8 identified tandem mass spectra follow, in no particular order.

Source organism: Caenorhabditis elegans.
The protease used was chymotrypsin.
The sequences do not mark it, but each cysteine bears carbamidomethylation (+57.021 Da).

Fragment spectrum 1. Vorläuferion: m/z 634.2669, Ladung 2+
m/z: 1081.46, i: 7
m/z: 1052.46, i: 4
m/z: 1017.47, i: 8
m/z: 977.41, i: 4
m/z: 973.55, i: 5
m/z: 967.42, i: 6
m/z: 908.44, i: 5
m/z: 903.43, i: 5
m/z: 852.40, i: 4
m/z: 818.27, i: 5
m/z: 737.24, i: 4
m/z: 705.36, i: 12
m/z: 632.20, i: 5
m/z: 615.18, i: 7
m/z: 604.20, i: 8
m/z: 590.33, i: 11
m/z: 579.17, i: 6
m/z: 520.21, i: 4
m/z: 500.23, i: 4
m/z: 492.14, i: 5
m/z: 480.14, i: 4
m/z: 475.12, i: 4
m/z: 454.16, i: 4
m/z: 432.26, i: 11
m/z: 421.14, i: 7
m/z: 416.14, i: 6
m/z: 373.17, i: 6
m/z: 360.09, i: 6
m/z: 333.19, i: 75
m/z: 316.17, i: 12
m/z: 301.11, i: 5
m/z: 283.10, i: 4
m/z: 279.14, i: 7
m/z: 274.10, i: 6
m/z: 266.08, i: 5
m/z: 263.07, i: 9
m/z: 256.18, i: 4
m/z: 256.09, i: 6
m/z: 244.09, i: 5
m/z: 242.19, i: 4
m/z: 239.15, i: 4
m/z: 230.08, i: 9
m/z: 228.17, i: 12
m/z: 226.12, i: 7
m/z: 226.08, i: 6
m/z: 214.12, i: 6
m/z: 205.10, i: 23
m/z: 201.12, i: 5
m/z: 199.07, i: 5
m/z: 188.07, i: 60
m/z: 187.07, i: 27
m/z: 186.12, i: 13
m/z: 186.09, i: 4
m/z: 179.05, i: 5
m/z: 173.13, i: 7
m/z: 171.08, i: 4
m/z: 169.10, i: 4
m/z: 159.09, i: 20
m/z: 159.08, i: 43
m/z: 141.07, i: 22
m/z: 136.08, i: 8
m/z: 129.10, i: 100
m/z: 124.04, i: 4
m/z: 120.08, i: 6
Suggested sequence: GENDM(ox)DSAVKW
Confidence: 99%
Could also be: n/a
Theoretical neutral mass: 1266.5187 Da
Measured neutral mass: 1266.519 Da
Stretches of unproven order: G1-E2, S7-A8
Marked peaks:
333.19: y2+
159.08: a2+
187.07: b2+
205.10: y1+
159.09: immonium W
705.36: y6+
316.17: y2-NH3+
432.26: y3+
590.33: y5+
1017.47: y9-CH4SO+
1081.46: y9+
421.14: int. M(ox)DSA
274.10: int. DSA
967.42: y8+
373.17: int. DSAV
416.14: b4+
256.09: int. DSA-H2O
903.43: y8-CH4SO+
301.11: b3+
492.14: int. NDM(ox)D
818.27: b8-H2O+
852.40: y7+
283.10: b3-H2O+

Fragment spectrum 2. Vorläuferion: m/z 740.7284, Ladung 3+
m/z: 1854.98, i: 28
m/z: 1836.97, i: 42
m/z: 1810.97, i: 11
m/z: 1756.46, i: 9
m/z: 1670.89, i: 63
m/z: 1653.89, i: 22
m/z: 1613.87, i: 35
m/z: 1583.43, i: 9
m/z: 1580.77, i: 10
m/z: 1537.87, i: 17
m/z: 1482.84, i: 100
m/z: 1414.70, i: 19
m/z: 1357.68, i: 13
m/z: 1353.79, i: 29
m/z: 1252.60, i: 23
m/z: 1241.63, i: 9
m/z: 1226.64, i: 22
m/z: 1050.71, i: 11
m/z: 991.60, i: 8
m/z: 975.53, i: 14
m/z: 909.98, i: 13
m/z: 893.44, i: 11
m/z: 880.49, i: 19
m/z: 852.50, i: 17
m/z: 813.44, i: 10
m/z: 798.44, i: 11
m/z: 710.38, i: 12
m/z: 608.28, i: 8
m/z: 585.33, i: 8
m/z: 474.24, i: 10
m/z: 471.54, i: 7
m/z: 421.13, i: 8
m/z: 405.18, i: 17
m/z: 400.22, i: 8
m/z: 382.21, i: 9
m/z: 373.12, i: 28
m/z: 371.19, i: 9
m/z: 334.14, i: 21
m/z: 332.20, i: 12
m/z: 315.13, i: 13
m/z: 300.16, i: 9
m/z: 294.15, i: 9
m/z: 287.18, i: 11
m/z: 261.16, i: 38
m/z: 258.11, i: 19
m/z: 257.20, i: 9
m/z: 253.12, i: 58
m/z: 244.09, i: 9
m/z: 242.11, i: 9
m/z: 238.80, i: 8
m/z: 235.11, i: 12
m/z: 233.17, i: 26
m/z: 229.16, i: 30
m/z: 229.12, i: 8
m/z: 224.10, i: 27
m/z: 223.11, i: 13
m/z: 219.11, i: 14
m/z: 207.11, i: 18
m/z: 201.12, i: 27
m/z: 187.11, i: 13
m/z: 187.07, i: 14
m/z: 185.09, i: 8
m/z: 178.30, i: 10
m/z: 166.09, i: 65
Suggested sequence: KKSATATPRVELAEMGPSISF
Confidence: 90%
Could also be: n/a
Theoretical neutral mass: 2219.1620 Da
Measured neutral mass: 2219.163 Da
Stretches of unproven order: S3-E11, L12-A13, P17-S18
Marked peaks:
1482.84: b14+
166.09: y1+
1670.89: b16+
253.12: y2+
1836.97: b18-H2O+
1613.87: b15+
1353.79: b13+
1854.98: b18+
201.12: int. SI
224.10: int. GPS-H2O
975.53: b19-H2O++
235.11: y2-H2O+
798.44: b15-H2O++
257.20: b2+
371.19: int. TATP
242.11: int. GPS
229.12: int. VE
185.09: int. PS
585.33: b11++

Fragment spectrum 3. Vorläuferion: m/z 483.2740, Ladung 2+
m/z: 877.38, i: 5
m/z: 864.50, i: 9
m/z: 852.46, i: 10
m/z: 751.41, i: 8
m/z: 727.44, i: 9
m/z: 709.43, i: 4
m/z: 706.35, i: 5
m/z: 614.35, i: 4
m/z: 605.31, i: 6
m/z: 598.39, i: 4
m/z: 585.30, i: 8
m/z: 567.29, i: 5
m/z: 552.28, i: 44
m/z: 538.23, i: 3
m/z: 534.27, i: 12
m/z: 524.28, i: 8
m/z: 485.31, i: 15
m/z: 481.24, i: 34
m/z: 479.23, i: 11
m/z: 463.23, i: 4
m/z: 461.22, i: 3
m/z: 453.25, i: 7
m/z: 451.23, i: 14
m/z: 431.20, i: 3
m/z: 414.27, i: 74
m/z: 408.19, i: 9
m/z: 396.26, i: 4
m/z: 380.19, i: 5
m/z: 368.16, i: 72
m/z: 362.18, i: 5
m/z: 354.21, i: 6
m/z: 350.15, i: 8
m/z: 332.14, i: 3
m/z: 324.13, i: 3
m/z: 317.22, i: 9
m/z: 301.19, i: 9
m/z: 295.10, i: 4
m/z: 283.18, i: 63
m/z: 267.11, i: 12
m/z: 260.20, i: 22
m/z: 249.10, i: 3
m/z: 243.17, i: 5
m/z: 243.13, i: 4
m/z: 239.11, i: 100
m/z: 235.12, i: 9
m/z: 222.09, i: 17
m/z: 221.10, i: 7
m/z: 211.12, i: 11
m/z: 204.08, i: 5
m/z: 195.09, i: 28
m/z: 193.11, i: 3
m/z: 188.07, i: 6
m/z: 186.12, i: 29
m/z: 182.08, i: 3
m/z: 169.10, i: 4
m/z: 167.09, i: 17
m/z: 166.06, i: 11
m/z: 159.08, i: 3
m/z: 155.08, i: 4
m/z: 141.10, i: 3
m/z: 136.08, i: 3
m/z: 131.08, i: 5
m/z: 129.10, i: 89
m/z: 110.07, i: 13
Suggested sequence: THELAPGKL
Confidence: 99%
Could also be: n/a
Theoretical neutral mass: 964.5342 Da
Measured neutral mass: 964.533 Da
Stretches of unproven order: K8-L9
Marked peaks:
239.11: b2+
414.27: y4+
368.16: b3+
283.18: int. PGK
552.28: b5+
481.24: b4+
186.12: int. GK
260.20: y2+
485.31: y5+
451.23: int. HELA
110.07: immonium H
267.11: int. HE
534.27: b5-H2O+
211.12: a2+
864.50: y8+
317.22: y3+
727.44: y7+
350.15: b3-H2O+
524.28: a5+
221.10: b2-H2O+
453.25: a4+
354.21: int. APGK
380.19: int. HEL
243.17: y2-NH3+
362.18: int. HEL-H2O
706.35: b7+
463.23: b4-H2O+
155.08: int. PG
709.43: y7-H2O+
169.10: int. AP
598.39: y6+
396.26: y4-H2O+
243.13: int. EL
249.10: int. HE-H2O
141.10: int. AP-CO

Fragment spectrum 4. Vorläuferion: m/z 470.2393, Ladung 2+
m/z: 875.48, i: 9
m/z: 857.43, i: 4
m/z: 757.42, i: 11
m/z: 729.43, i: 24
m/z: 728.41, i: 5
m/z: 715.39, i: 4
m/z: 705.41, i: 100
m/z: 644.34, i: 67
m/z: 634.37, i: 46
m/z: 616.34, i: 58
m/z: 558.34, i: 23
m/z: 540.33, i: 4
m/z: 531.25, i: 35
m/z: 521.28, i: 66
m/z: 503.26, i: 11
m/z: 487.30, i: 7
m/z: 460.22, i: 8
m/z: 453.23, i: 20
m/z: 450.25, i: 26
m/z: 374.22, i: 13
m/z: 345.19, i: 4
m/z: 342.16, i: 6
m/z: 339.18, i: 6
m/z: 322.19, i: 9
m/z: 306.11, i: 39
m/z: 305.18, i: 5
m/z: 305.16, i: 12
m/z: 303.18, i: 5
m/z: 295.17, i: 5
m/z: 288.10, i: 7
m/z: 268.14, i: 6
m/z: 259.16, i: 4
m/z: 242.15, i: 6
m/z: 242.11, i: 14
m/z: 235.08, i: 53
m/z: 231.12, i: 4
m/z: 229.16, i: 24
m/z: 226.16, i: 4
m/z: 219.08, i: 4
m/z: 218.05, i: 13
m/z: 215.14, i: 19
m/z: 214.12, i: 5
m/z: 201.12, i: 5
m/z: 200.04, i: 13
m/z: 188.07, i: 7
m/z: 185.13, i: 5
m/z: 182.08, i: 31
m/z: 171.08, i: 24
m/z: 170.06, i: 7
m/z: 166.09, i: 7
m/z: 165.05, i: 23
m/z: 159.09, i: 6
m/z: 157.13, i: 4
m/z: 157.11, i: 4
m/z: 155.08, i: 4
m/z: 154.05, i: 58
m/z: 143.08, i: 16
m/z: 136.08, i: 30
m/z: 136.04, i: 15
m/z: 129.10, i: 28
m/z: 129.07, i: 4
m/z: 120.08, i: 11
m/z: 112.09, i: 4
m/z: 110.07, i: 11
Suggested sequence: SM(ox)ALAGARF
Confidence: 99%
Could also be: n/a
Theoretical neutral mass: 938.4644 Da
Measured neutral mass: 938.464 Da
Stretches of unproven order: S1-M2, G6-A7
Marked peaks:
705.41: y7+
521.28: y5+
235.08: b2+
634.37: y6+
306.11: b3+
450.25: y4+
171.08: b2-CH4SO+
242.11: b3-CH4SO+
305.16: y2-NH3+
120.08: immonium F
322.19: y2+
166.09: y1+
288.10: b3-H2O+
242.15: int. LAG
112.09: immonium R-NH3

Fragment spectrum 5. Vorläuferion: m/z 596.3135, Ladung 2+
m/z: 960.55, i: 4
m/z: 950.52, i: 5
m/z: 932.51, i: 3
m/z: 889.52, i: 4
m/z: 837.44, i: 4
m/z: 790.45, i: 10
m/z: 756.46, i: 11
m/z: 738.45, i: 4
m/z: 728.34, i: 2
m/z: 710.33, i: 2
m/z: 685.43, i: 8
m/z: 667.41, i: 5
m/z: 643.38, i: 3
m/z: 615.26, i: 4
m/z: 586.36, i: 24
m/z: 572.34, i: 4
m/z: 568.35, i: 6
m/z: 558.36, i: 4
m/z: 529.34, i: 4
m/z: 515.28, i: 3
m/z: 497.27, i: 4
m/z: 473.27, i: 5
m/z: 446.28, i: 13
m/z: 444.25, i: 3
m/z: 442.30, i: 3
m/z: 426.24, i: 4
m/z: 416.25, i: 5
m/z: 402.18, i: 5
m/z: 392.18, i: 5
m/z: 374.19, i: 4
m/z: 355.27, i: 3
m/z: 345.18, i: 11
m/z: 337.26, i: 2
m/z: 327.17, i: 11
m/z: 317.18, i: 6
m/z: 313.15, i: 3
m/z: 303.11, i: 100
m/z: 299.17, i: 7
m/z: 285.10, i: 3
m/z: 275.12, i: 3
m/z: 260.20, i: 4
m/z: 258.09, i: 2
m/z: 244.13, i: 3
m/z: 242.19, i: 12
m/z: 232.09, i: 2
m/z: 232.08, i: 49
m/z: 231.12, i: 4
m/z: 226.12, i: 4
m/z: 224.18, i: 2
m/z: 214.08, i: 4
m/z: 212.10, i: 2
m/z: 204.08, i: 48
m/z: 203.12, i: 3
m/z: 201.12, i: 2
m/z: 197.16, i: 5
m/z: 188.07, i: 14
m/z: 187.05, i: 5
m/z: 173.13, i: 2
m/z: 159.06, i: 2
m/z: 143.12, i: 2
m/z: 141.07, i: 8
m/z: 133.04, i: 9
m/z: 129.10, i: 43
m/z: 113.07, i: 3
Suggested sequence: CAAVGSSIKIW
Confidence: 90%
Could also be: n/a
Theoretical neutral mass: 1190.6118 Da
Measured neutral mass: 1190.612 Da
Stretches of unproven order: C1-A2, G5-I8, K9-W11
Marked peaks:
303.11: b3+
232.08: b2+
204.08: a2+
446.28: y3+
242.19: int. IK
345.18: int. GSSI
790.45: y7+
133.04: a1+
299.17: int. AAVG
416.25: int. SSIK
402.18: b4+
889.52: y8+
960.55: y9+
374.19: a4+
226.12: int. VGS-H2O
214.08: int. GSS-H2O
615.26: b7-H2O+
442.30: int. SIKI
244.13: int. VGS
355.27: int. IKI
285.10: b3-H2O+
275.12: a3+
201.12: int. SI
232.09: int. GSS
728.34: b8-H2O+
173.13: int. SI-CO

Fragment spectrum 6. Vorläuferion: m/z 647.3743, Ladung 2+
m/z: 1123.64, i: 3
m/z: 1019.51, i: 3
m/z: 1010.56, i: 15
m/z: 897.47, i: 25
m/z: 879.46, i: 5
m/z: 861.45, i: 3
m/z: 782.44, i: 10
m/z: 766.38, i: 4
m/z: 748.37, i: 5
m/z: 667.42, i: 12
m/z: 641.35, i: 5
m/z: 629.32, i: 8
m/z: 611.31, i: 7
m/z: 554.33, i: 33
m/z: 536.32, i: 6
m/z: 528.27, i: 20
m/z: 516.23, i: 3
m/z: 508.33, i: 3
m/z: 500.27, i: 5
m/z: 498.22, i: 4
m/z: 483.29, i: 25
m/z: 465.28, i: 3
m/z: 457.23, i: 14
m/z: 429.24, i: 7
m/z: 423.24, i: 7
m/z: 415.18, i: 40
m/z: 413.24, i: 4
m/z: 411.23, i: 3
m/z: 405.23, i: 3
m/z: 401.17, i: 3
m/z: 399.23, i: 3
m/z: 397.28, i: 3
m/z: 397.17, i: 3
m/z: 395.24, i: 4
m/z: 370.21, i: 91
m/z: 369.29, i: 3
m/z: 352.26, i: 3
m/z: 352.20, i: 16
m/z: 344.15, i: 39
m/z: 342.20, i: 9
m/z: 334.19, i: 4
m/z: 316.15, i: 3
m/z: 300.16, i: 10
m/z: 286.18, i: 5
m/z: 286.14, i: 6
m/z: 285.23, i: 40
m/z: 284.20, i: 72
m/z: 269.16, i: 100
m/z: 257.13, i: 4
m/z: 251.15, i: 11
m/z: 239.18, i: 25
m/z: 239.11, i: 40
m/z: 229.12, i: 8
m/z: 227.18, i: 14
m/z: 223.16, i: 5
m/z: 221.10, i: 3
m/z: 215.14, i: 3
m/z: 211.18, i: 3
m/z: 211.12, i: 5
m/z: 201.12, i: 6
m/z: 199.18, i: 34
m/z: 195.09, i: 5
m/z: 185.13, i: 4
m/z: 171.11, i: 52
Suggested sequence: GLLLDDIAITHL
Confidence: 99%
Could also be: n/a
Theoretical neutral mass: 1292.7340 Da
Measured neutral mass: 1292.734 Da
Stretches of unproven order: G1-L2, H11-L12
Marked peaks:
269.16: y2+
370.21: y3+
284.20: b3+
171.11: b2+
239.11: int. TH
415.18: int. DDIA
344.15: int. LDD
199.18: int. LL-CO
554.33: y5+
483.29: y4+
897.47: y8+
352.20: y3-H2O+
1010.56: y9+
227.18: int. LL
457.23: int. LLDD
667.42: y6+
251.15: y2-H2O+
300.16: int. DIA
782.44: y7+
342.20: int. LLD
229.12: int. LD
423.24: int. AITH
536.32: y5-H2O+
201.12: int. LD-CO
879.46: y8-H2O+
211.12: int. TH-CO
286.18: int. AIT
413.24: int. DIAI
185.13: int. IA
369.29: a4+
465.28: y4-H2O+
1123.64: y10+
215.14: int. IT
221.10: int. TH-H2O
397.28: b4+

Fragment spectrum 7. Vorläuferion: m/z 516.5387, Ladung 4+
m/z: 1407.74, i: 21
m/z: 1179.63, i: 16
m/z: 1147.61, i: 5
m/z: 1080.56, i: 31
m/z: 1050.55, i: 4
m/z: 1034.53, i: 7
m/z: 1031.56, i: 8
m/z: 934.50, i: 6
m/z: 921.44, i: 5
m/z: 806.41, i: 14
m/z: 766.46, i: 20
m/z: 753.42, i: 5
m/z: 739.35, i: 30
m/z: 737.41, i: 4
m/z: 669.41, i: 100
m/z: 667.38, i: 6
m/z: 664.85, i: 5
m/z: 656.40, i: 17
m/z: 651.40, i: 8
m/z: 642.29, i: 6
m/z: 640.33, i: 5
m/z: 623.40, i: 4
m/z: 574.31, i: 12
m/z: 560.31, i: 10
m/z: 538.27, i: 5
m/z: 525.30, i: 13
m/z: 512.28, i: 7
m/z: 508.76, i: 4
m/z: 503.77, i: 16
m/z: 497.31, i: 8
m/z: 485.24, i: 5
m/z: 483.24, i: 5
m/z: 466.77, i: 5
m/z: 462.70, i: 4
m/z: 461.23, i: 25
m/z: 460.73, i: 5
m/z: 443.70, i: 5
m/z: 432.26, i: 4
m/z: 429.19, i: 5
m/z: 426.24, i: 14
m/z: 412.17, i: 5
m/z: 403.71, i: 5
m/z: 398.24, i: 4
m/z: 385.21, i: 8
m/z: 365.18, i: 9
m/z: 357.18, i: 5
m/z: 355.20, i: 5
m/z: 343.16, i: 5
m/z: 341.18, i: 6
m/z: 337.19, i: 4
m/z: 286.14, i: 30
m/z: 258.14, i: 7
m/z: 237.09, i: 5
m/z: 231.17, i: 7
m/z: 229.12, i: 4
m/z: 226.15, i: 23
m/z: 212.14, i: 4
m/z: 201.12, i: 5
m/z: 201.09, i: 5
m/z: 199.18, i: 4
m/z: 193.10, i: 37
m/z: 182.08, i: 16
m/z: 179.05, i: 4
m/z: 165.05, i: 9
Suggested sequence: KRLGVDPPCGVLDPKEAVL
Confidence: 90%
Could also be: n/a
Theoretical neutral mass: 2062.1245 Da
Measured neutral mass: 2062.126 Da
Stretches of unproven order: K1-D6, L12-D13, P14-A17, V18-L19
Marked peaks:
669.41: b6+
1080.56: b10+
1407.74: b13+
766.46: b7+
656.40: y6+
1179.63: b11+
426.24: int. PKEA
525.30: int. PKEAV
385.21: int. LGVD
651.40: b6-H2O+
512.28: b9++
231.17: y2+
642.29: int. PCGVLD
341.18: int. DPK
753.42: y7-H2O+
355.20: int. PKE
412.17: int. PPCG
432.26: b8++
337.19: int. PKE-H2O

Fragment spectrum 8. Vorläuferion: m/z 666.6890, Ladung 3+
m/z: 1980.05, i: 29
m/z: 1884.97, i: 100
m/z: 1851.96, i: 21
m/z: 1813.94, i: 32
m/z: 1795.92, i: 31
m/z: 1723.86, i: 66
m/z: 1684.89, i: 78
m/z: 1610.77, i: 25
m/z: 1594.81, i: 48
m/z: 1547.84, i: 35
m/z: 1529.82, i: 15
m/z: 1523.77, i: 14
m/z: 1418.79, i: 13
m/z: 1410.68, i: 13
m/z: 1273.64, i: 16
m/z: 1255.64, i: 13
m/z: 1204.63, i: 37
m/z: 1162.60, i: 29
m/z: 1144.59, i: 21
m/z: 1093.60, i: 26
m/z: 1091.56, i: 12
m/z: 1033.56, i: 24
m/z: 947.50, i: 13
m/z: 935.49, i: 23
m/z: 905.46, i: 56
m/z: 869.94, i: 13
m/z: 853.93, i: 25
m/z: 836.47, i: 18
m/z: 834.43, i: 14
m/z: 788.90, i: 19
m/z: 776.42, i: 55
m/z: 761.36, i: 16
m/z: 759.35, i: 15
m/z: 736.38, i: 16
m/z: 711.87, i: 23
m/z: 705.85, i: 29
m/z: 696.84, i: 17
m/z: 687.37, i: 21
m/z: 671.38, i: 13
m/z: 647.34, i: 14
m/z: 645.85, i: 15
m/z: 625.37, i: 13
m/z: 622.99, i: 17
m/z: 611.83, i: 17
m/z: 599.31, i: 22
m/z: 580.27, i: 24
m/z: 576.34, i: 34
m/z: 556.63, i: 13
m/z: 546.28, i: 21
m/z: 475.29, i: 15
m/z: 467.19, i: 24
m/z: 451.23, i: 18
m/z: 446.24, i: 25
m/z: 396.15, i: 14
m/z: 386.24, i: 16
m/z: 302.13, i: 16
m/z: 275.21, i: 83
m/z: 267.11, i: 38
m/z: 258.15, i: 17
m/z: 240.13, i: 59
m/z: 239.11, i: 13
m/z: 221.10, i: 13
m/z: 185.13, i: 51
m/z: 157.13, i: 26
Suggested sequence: IAEHEKKEKEAETAEKK
Confidence: 99%
Could also be: n/a
Theoretical neutral mass: 1997.0429 Da
Measured neutral mass: 1997.045 Da
Stretches of unproven order: none
Marked peaks:
1884.97: y16+
275.21: y2+
1684.89: y14+
1723.86: b15+
240.13: int. EK-H2O
905.46: y8+
776.42: y7+
185.13: b2+
1594.81: b14+
267.11: int. EH
1204.63: b10-H2O+
1547.84: y13+
576.34: y5+
1813.94: y15+
1795.92: y15-H2O+
1162.60: y10+
1093.60: b9+
157.13: a2+
853.93: b15-NH3++
580.27: b5+
467.19: int. AEHE
1033.56: y9+
711.87: b12++
1144.59: y10-H2O+
1851.96: b16+
687.37: y6-H2O+
788.90: b14-H2O++
836.47: b7+
451.23: b4+
258.15: int. EK
611.83: b10++
386.24: y3-H2O+
302.13: int. AET
645.85: y11++
475.29: y4+
1529.82: y13-H2O+
1523.77: b13+
396.15: int. EHE
647.34: b11++
947.50: b8-H2O+
239.11: int. EH-CO
1418.79: y12+